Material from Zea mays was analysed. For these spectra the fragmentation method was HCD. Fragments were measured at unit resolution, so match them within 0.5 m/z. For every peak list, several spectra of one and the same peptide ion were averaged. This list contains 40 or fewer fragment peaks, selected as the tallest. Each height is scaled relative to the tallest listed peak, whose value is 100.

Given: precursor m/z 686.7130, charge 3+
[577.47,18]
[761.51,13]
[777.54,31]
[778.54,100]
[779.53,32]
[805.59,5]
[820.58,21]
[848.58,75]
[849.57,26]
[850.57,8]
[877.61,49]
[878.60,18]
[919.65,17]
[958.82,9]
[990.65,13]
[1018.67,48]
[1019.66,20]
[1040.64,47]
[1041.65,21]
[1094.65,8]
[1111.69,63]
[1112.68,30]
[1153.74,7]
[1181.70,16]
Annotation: y5+ at 577.47, y7+ +NS at 778.54, y8+ +V at 877.61, y9+ +Y at 1040.64, y10+ +A at 1111.69, y18++ at 958.82, b8+ at 777.54, b9+ +A at 848.58, b11+ +VA at 1018.67, b12+ +Y at 1181.70, y7-NH3+ at 761.51, y10-NH3+ at 1094.65, a9+ at 820.58, a10+ at 919.65, a12+ at 1153.74, y7+ iso1 at 779.53, b9+ iso1 at 849.57, y8+ iso1 at 878.60, b11+ iso1 at 1019.66, y9+ iso1 at 1041.65, y10+ iso1 at 1112.68
Match: AAPRPLGNAVAYVNSAFLAR - fairly confident
Modifications: none; Elemental formula: C93H148N28O25; Explained intensity: 96%; Backbone bonds with an ion: 8 of 19; Residues whose order the peaks leave open: P3-N8, N14-S15, A16-R20